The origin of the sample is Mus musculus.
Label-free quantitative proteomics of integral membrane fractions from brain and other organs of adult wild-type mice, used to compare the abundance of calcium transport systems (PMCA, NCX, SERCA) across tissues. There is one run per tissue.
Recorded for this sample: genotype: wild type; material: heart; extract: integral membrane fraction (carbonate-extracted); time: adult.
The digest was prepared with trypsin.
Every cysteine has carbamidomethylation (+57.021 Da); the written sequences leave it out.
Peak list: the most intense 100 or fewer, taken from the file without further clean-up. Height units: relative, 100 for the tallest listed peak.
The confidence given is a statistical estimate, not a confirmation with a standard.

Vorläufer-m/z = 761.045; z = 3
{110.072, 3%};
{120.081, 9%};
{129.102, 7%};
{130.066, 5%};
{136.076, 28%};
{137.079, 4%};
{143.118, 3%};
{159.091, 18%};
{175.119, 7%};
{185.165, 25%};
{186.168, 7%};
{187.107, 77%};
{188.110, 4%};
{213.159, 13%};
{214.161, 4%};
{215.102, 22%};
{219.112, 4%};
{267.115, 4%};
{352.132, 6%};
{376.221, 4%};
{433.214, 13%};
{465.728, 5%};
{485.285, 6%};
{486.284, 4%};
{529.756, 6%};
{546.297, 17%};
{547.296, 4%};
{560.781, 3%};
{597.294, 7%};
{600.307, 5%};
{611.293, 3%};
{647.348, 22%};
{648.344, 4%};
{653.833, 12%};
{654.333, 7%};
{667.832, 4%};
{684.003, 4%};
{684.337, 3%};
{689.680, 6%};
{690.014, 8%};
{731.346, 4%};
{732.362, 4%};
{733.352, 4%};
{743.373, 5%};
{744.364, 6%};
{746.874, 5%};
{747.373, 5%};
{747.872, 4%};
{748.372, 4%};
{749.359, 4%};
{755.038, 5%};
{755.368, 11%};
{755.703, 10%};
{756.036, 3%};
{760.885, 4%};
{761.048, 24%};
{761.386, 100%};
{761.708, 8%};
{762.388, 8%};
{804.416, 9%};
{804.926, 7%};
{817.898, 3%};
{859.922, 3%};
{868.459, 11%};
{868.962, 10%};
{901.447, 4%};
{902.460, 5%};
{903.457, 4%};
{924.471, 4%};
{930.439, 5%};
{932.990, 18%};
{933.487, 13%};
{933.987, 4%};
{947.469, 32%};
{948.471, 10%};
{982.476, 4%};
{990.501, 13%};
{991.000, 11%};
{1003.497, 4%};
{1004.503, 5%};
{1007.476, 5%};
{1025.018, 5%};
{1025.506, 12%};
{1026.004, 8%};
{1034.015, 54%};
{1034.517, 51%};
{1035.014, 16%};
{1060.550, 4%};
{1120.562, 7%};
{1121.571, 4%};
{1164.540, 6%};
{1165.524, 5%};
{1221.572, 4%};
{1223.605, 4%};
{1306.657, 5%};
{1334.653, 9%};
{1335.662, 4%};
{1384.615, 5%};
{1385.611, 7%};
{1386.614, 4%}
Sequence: DVSDEKLRDYIWNTLNSGR
ID confidence: 99%
PTMs: none; Elemental formula: C98H153N29O34; Share of listed intensity explained: 62%; Backbone bonds with an ion: 13 of 18; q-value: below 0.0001; Protein: Citrate synthase, mitochondrial (Cs, Q9CZU6); Location: 322-340; Protein's organism: Mus musculus; Precursor neutral mass: 2280.113 Da
Labelled peaks: 136.08 imm Y, 137.08 imm Y isotope, 159.09 imm W, 175.12 y1, 187.11 a2, 188.11 a2 isotope, 215.10 b2, 433.21 y4, 465.73 y8-NH3^2+, 529.76 b9^2+, 546.30 y5, 547.30 y5 isotope, 611.29 b10^2+, 647.35 y6, 667.83 b11^2+, 689.68 y17^3+, 690.01 y17^3+ isotope, 743.37 y7-H2O, 744.36 y7-NH3, 755.04 prec-H2O^3+, 755.37 prec-NH3^3+, 755.70 prec-NH3^3+ isotope, 756.04 prec-NH3^3+ 2nd isotope, 761.05 prec^3+, 804.42 y13^2+, 817.90 b13^2+, 868.46 y14^2+, 868.96 y14^2+ isotope, 924.47 y15-NH3^2+, 930.44 y8-NH3, 932.99 y15^2+, 933.49 y15^2+ isotope, 933.99 y15^2+ 2nd isotope, 947.47 y8, 948.47 y8 isotope, 990.50 y16^2+, 991.00 y16^2+ isotope, 1025.02 y17-H2O^2+, 1025.51 b17^2+, 1026.00 b17^2+ isotope, 1034.02 y17^2+, 1034.52 y17^2+ isotope, 1035.01 y17^2+ 2nd isotope, 1060.55 y9, 1221.57 b10, 1223.61 y10, 1306.66 a11, 1334.65 b11, 1335.66 b11 isotope